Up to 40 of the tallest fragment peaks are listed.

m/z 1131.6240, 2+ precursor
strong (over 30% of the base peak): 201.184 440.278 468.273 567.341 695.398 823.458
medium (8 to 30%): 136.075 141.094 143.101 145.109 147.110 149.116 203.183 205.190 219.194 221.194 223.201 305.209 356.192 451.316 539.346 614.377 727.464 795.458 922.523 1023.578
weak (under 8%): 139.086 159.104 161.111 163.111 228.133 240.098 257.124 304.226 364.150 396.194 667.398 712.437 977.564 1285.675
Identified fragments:
- 468.27: b1
- 567.34: b2
- 823.46: b4
- 695.40: b3
- 440.28: a1
- 451.32: y1
- 136.08: Y immonium
- 614.38: y2
- 305.21: whole tag
- 922.52: b5
- 539.35: a2
- 795.46: a4
- 1023.58: b6
- 356.19: internal VQQ
- 727.46: y3
- 364.15: internal TFD
- 228.13: internal VQ
- 1285.68: b8
- 977.56: y5
- 257.12: internal QQ
- 667.40: a3
Ranking:
- [iTRAQ8plex]-YVQQVTFDSYLYK[iTRAQ8plex] (confidence 99%)
Mods: an iTRAQ 8-plex tag on the N-terminus and an iTRAQ 8-plex tag on K13
Formula: C93[13C]14H160N22[15N]2O29
Mass error: +6.2 ppm
Intensity explained: 66%
Backbone bonds with an ion: 10 of 12
Source protein: Geranylgeranyl diphosphate reductase, chloroplastic (PTTT1_LOCUS1495, A0A8J9T4A5)
Location: 306-318
Taxon: Phaeodactylum tricornutum
Order not shown by the fragments: F7-D8, S9-Y10

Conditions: Sample organism: Phaeodactylum tricornutum. Sample details: material: cells. The proteins were cleaved with trypsin. MS/MS acquired on LTQ Orbitrap Velos.